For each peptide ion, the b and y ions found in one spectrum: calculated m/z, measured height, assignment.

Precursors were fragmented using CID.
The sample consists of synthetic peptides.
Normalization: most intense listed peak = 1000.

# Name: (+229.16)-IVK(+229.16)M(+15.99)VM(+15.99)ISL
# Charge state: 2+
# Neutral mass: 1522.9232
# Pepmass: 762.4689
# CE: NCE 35
332.218 / 21 y3,
343.254 / 213 b1,
442.323 / 170 b2,
473.812 / 85 b4(2+),
479.253 / 43 y4,
523.346 / 266 b5(2+),
596.864 / 1000 b6(2+),
653.406 / 989 b7(2+),
696.922 / 968 b8(2+),
725.357 / 21 y6,
799.581 / 106 b3,
946.616 / 53 b4,
1045.684 / 117 b5,
1082.615 / 128 y7,
1181.683 / 170 y8,
1192.720 / 32 b6,
1305.804 / 64 b7
//

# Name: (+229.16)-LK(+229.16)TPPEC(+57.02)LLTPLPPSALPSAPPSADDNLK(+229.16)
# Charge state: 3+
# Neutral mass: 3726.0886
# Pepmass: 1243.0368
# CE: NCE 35
376.276 / 30 y1,
489.360 / 20 y2,
544.793 / 20 y8(2+),
562.858 / 30 b6(2+),
593.319 / 110 y9(2+),
603.403 / 30 y3,
628.838 / 20 y10(2+),
642.873 / 50 b7(2+),
672.354 / 30 y11(2+),
699.415 / 90 b8(2+),
700.512 / 40 b2,
718.430 / 30 y4,
720.880 / 30 y12(2+),
755.957 / 90 b9(2+),
777.422 / 90 y13(2+),
801.560 / 50 b3,
806.481 / 220 b10(2+),
833.457 / 10 y5,
855.007 / 20 b11(2+),
856.457 / 10 y15(2+),
898.613 / 10 b4,
904.494 / 40 y6,
911.549 / 440 b12(2+),
953.510 / 1000 y17(2+),
960.076 / 20 b13(2+),
991.526 / 60 y7,
1008.602 / 20 b14(2+),
1010.052 / 20 y18(2+),
1052.118 / 50 b15(2+),
1058.578 / 350 y19(2+),
1087.637 / 80 b16(2+),
1088.578 / 130 y8,
1109.102 / 80 y20(2+),
1124.708 / 30 b6,
1144.179 / 650 b17(2+),
1165.644 / 60 y21(2+),
1185.631 / 570 y9,
1192.705 / 60 b18(2+),
1222.186 / 490 y22(2+),
1256.668 / 60 y10,
1271.740 / 250 b20(2+),
1284.739 / 30 b7,
1320.266 / 30 b21(2+),
1343.700 / 40 y11,
1366.723 / 20 y24(2+),
1397.823 / 30 b8,
1412.308 / 30 b23(2+),
1440.753 / 550 y12,
1447.827 / 10 b24(2+),
1463.775 / 40 y26(2+),
1510.907 / 100 b9,
1553.837 / 120 y13,
1611.954 / 350 b10,
1624.874 / 30 y14,
1676.417 / 60 b28(2+),
1692.928 / 20 y28(2+),
1709.007 / 20 b11,
1711.906 / 10 y15,
1808.959 / 50 y16,
1822.091 / 470 b12,
1906.012 / 250 y17
//

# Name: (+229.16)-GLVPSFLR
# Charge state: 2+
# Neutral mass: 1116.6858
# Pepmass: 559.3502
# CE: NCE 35
175.119 / 180 y1,
261.655 / 20 y4(2+),
287.192 / 140 b1,
288.203 / 50 y2,
400.276 / 430 b2,
435.271 / 30 y3,
499.344 / 1000 b3,
522.303 / 20 y4,
596.397 / 10 b4,
619.356 / 540 y5,
683.429 / 280 b5,
718.425 / 240 y6,
830.497 / 570 b6,
831.509 / 270 y7,
943.581 / 360 b7
//

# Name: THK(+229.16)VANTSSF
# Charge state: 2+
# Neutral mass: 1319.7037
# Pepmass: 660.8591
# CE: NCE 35
239.114 / 100 b2,
253.118 / 30 y2,
340.150 / 30 y3,
383.742 / 100 b5(2+),
441.198 / 310 y4,
491.288 / 520 b7(2+),
534.804 / 740 b8(2+),
541.806 / 70 y8(2+),
555.241 / 150 y5,
578.320 / 1000 b9(2+),
596.372 / 370 b3,
610.335 / 110 y9(2+),
626.278 / 130 y6,
695.440 / 240 b4,
725.346 / 110 y7,
766.477 / 300 b5,
880.520 / 140 b6,
981.568 / 20 b7,
1082.604 / 250 y8
//

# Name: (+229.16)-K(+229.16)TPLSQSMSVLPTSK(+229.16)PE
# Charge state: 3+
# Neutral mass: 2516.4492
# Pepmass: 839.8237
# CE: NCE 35
245.113 / 20 y2,
444.255 / 50 y6(2+),
449.810 / 20 b4(2+),
493.326 / 20 b5(2+),
500.797 / 20 y7(2+),
557.355 / 40 b6(2+),
587.428 / 70 b1,
600.871 / 90 b7(2+),
602.371 / 30 y3,
659.368 / 20 y10(2+),
666.391 / 120 b8(2+),
688.476 / 40 b2,
689.403 / 70 y4,
702.884 / 20 y11(2+),
709.908 / 750 b9(2+),
759.442 / 890 b10(2+),
766.913 / 100 y12(2+),
785.529 / 10 b3,
790.451 / 90 y5,
815.984 / 240 b11(2+),
864.510 / 10 b12(2+),
887.504 / 1000 y6,
898.613 / 20 b4,
915.034 / 20 b13(2+),
915.498 / 20 y15(2+),
958.550 / 20 b14(2+),
985.645 / 20 b5,
1000.588 / 270 y7,
1099.656 / 50 y8,
1113.703 / 20 b6,
1137.179 / 40 b15(2+),
1186.688 / 70 y9,
1200.735 / 10 b7,
1317.729 / 20 y10,
1331.776 / 10 b8,
1418.808 / 10 b9,
1517.876 / 30 b10,
1630.960 / 40 b11
//

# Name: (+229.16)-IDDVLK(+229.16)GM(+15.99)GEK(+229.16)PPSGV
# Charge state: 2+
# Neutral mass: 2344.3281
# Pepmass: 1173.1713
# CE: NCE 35
343.254 / 30 b1,
359.193 / 40 y4,
456.245 / 580 y5,
458.281 / 270 b2,
573.308 / 500 b3,
602.316 / 10 y10(2+),
672.377 / 110 b4,
673.891 / 30 b8(2+),
702.402 / 10 b9(2+),
766.923 / 20 b10(2+),
780.945 / 30 y11(2+),
785.461 / 180 b5,
813.503 / 500 y6,
837.487 / 50 y12(2+),
887.021 / 250 y13(2+),
942.546 / 60 y7,
944.534 / 610 y14(2+),
945.552 / 890 b11(2+),
994.079 / 190 b12(2+),
999.567 / 260 y8,
1002.048 / 90 y15(2+),
1042.605 / 70 b13(2+),
1086.121 / 410 b14(2+),
1114.632 / 290 b15(2+),
1142.719 / 1000 b6,
1146.603 / 90 y9,
1199.740 / 80 b7,
1203.624 / 280 y10,
1346.775 / 110 b8,
1403.797 / 40 b9,
1532.839 / 390 b10,
1560.882 / 140 y11,
1673.966 / 70 y12,
1773.034 / 250 y13,
1888.061 / 180 y14,
1890.097 / 540 b11
//

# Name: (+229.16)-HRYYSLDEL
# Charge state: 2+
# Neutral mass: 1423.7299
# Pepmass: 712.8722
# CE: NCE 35
367.229 / 10 b1,
425.232 / 20 b4(2+),
468.748 / 20 b5(2+),
523.330 / 10 b2,
525.290 / 30 b6(2+),
582.804 / 1000 b7(2+),
647.325 / 290 b8(2+),
1049.573 / 10 b6,
1058.515 / 20 y8,
1164.600 / 20 b7
//

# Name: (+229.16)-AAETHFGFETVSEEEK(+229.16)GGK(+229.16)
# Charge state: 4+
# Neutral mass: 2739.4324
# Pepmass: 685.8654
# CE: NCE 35
301.207 / 40 b1,
370.200 / 510 b5(2+),
372.244 / 30 b2,
376.276 / 100 y1,
424.292 / 110 y4(2+),
433.297 / 50 y2,
441.250 / 20 y8(3+),
443.735 / 210 b6(2+),
472.245 / 410 b7(2+),
474.273 / 50 y9(3+),
488.813 / 240 y5(2+),
490.319 / 200 y3,
501.287 / 330 b3,
507.956 / 60 y10(3+),
545.780 / 320 b8(2+),
553.335 / 250 y6(2+),
599.993 / 50 y12(3+),
602.335 / 200 b4,
610.301 / 540 b9(2+),
617.856 / 160 y7(2+),
619.000 / 80 y13(3+),
660.825 / 1000 b10(2+),
661.372 / 630 y8(2+),
668.023 / 430 y14(3+),
710.359 / 390 b11(2+),
710.906 / 360 y9(2+),
713.709 / 70 y15(3+),
739.394 / 230 b5,
747.391 / 610 y16(3+),
751.048 / 220 b16(3+),
753.875 / 60 b12(2+),
761.430 / 470 y10(2+),
770.055 / 80 b17(3+),
789.062 / 30 b18(3+),
790.406 / 40 y17(3+),
814.085 / 20 y18(3+),
818.396 / 110 b13(2+),
825.951 / 510 y11(2+),
847.577 / 30 y4,
882.918 / 130 b14(2+),
899.485 / 310 y12(2+),
927.996 / 980 y13(2+),
947.439 / 30 b15(2+),
1001.530 / 560 y14(2+),
1070.060 / 40 y15(2+)
//

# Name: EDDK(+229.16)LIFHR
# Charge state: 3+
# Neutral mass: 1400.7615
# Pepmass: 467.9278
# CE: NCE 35
156.593 / 10 y2(2+),
175.119 / 50 y1,
230.127 / 100 y3(2+),
245.077 / 20 b2,
286.669 / 20 y4(2+),
312.178 / 70 y2,
343.211 / 60 y5(2+),
359.184 / 80 b4(2+),
360.104 / 40 b3,
415.727 / 240 b5(2+),
459.246 / 1000 y3,
472.269 / 20 b6(2+),
521.840 / 80 y6(2+),
545.803 / 130 b7(2+),
572.330 / 440 y4,
579.353 / 80 y7(2+),
614.332 / 50 b8(2+),
636.867 / 70 y8(2+),
685.414 / 50 y5,
717.362 / 50 b4,
830.446 / 50 b5
//

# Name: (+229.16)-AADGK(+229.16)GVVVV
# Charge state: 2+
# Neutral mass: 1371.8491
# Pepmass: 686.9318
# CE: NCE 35
301.207 / 90 b1,
372.244 / 50 b2,
415.292 / 30 y4,
443.800 / 10 y7(2+),
451.279 / 50 b5(2+),
472.313 / 40 y5,
479.790 / 130 b6(2+),
487.271 / 760 b3,
501.313 / 10 y8(2+),
529.324 / 580 b7(2+),
536.832 / 20 y9(2+),
544.293 / 20 b4,
578.858 / 1000 b8(2+),
628.392 / 910 b9(2+),
829.571 / 20 y6,
886.592 / 650 y7,
901.551 / 10 b5,
958.572 / 10 b6,
1001.619 / 60 y8,
1057.641 / 20 b7,
1072.656 / 80 y9,
1156.709 / 10 b8
//

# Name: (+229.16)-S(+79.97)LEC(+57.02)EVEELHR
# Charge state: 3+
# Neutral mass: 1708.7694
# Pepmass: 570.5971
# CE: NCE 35
175.119 / 170 y1,
213.135 / 20 y3(2+),
277.656 / 30 y4(2+),
312.178 / 210 y2,
342.177 / 80 y5(2+),
391.711 / 150 y6(2+),
397.169 / 50 b1,
425.262 / 300 y3,
456.233 / 100 y7(2+),
510.253 / 80 b2,
536.248 / 400 y8(2+),
554.305 / 840 y4,
600.769 / 40 y9(2+),
639.295 / 600 b3,
657.311 / 150 y10(2+),
683.347 / 1000 y5,
768.336 / 360 b10(2+),
782.416 / 370 y6,
799.326 / 140 b4,
911.458 / 110 y7,
928.368 / 630 b5,
1027.437 / 120 b6,
1071.489 / 10 y8,
1156.479 / 20 b7,
1285.522 / 30 b8,
1398.606 / 20 b9
//

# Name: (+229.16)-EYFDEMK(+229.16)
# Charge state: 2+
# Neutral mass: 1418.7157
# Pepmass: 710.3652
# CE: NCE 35
359.213 / 250 b1,
376.276 / 160 y1,
507.316 / 350 y2,
522.276 / 190 b2,
636.359 / 930 y3,
669.345 / 160 b3,
751.386 / 180 y4,
784.371 / 1000 b4,
898.454 / 240 y5,
913.414 / 300 b5,
1044.455 / 110 b6,
1061.517 / 300 y6
//